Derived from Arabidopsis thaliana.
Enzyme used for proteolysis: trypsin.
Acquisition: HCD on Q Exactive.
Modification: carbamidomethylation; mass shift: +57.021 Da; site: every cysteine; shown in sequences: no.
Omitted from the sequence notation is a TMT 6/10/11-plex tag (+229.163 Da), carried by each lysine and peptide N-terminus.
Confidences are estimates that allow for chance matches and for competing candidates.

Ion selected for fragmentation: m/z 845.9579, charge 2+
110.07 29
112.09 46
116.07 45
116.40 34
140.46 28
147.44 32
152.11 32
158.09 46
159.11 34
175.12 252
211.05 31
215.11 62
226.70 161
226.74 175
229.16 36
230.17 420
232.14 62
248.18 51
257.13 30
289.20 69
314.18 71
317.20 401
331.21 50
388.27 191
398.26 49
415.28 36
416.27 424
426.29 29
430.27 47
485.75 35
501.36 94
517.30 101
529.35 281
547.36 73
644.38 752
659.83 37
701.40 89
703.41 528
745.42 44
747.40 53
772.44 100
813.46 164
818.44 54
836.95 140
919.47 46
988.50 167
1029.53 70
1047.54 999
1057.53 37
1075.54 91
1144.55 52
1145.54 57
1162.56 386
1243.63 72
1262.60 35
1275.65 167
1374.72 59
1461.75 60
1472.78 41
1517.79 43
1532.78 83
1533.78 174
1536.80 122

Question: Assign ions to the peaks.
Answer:
ion	m/z
imm. R-NH3	112.09
y1-NH3	158.09
y1	175.12
y2-NH3	215.11
tag ion	230.17
y2	232.14
a1	289.20
y3-NH3	314.18
b1	317.20
y3	331.21
a2	388.27
b2-H2O	398.26
b2	416.27
y4	430.27
a3	501.36
y5	517.30
b3	529.35
b4	644.38
b5	701.40
y7	703.41
b6	772.44
y8	818.44
precursor-H2O(2+)	836.95
y9	919.47
b8	988.50
y11-H2O	1029.53
y11	1047.54
b9-H2O	1057.53
b9	1075.54
y12-H2O	1144.55
y12-NH3	1145.54
y12	1162.56
b11-H2O	1243.63
y13	1275.65
y14	1374.72

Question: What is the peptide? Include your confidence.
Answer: SVLN[Deamidated]GATDSVSVVGR
Reliability: 99%